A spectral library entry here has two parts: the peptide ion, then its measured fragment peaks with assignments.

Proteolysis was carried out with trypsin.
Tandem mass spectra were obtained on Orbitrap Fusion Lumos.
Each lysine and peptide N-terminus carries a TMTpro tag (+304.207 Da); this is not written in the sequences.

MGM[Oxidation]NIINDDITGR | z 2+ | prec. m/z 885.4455
MZ:226.822 relInt:36
MZ:230.170 relInt:10
MZ:232.140 relInt:3 id:y2
MZ:243.402 relInt:3
MZ:288.202 relInt:13
MZ:305.214 relInt:7 id:intact tag
MZ:311.829 relInt:2
MZ:316.162 relInt:3 id:y3-NH3
MZ:333.189 relInt:3 id:y3
MZ:345.104 relInt:2 id:internal NDD
MZ:353.748 relInt:2
MZ:388.288 relInt:4
MZ:408.259 relInt:5 id:a1
MZ:418.299 relInt:3
MZ:419.254 relInt:2
MZ:436.256 relInt:8 id:b1
MZ:446.272 relInt:26 id:y4
MZ:451.321 relInt:3
MZ:477.047 relInt:3
MZ:493.278 relInt:4 id:b2
MZ:561.039 relInt:2
MZ:561.298 relInt:30 id:y5
MZ:603.323 relInt:8
MZ:636.346 relInt:2
MZ:690.354 relInt:3 id:b4-CH4SO
MZ:706.485 relInt:3
MZ:738.360 relInt:2
MZ:745.418 relInt:3
MZ:754.354 relInt:4 id:b4
MZ:817.927 relInt:7
MZ:844.933 relInt:5
MZ:853.446 relInt:100 id:p-CH4SO++
MZ:867.438 relInt:6 id:b5
MZ:876.438 relInt:17 id:p-H2O++
MZ:903.453 relInt:4 id:y8
MZ:970.524 relInt:5
MZ:980.513 relInt:2 id:b6
MZ:1016.539 relInt:3 id:y9
MZ:1026.546 relInt:3
MZ:1130.583 relInt:4 id:y10
MZ:1134.642 relInt:5
MZ:1145.589 relInt:3 id:b8-CH4SO
MZ:1205.676 relInt:7
MZ:1211.708 relInt:3
MZ:1246.703 relInt:5
MZ:1247.206 relInt:13
MZ:1249.683 relInt:3
MZ:1250.210 relInt:4
MZ:1260.625 relInt:5 id:b9-CH4SO
MZ:1281.560 relInt:3
MZ:1316.618 relInt:3 id:y12-H2O
MZ:1318.641 relInt:4
MZ:1334.635 relInt:6 id:y12
MZ:1544.735 relInt:5
MZ:1548.757 relInt:15
MZ:1550.758 relInt:22
MZ:1579.753 relInt:4
MZ:1594.746 relInt:8
MZ:1596.754 relInt:9
MZ:1597.747 relInt:11
MZ:1608.742 relInt:3
MZ:1612.763 relInt:9
MZ:1614.759 relInt:12
MZ:1615.760 relInt:17
ID confidence: 0.99

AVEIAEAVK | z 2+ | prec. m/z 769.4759
MZ:201.087 relInt:2 id:internal AE
MZ:226.822 relInt:18
MZ:230.170 relInt:29
MZ:233.186 relInt:3
MZ:248.194 relInt:2
MZ:272.123 relInt:2 id:internal AEA
MZ:305.214 relInt:17 id:intact tag
MZ:348.257 relInt:12 id:a1
MZ:359.228 relInt:2
MZ:375.199 relInt:4
MZ:376.251 relInt:53 id:b1
MZ:388.287 relInt:6
MZ:394.744 relInt:2
MZ:418.298 relInt:3
MZ:447.323 relInt:6 id:a2
MZ:451.320 relInt:83 id:y1
MZ:475.320 relInt:38 id:b2
MZ:477.299 relInt:2
MZ:520.341 relInt:3
MZ:550.387 relInt:34 id:y2
MZ:576.368 relInt:7 id:a3
MZ:603.363 relInt:2
MZ:604.362 relInt:78 id:b3
MZ:613.319 relInt:2
MZ:621.425 relInt:39 id:y3
MZ:659.440 relInt:2
MZ:666.381 relInt:3
MZ:689.452 relInt:9 id:a4
MZ:717.446 relInt:52 id:b4
MZ:732.457 relInt:4 id:y4-H2O
MZ:737.414 relInt:20
MZ:750.467 relInt:30 id:y4
MZ:760.474 relInt:11 id:p-H2O++
MZ:788.483 relInt:43 id:b5
MZ:821.504 relInt:42 id:y5
MZ:831.435 relInt:2
MZ:833.446 relInt:2
MZ:834.451 relInt:3
MZ:836.486 relInt:3
MZ:889.533 relInt:6 id:a6
MZ:917.525 relInt:52 id:b6
MZ:932.513 relInt:3
MZ:933.518 relInt:3
MZ:934.589 relInt:23 id:y6
MZ:960.572 relInt:2 id:a7
MZ:988.562 relInt:55 id:b7
MZ:1045.618 relInt:2 id:y7-H2O
MZ:1056.534 relInt:3
MZ:1059.636 relInt:3 id:a8
MZ:1063.632 relInt:21 id:y7
MZ:1078.620 relInt:3
MZ:1087.630 relInt:37 id:b8
MZ:1105.642 relInt:3
MZ:1162.700 relInt:18 id:y8
MZ:1227.704 relInt:3
MZ:1233.740 relInt:10
MZ:1290.756 relInt:2
MZ:1308.781 relInt:18
MZ:1312.691 relInt:6
MZ:1364.805 relInt:7
MZ:1376.818 relInt:21
MZ:1380.821 relInt:39
MZ:1381.825 relInt:61
MZ:1382.825 relInt:100
ID confidence: 0.99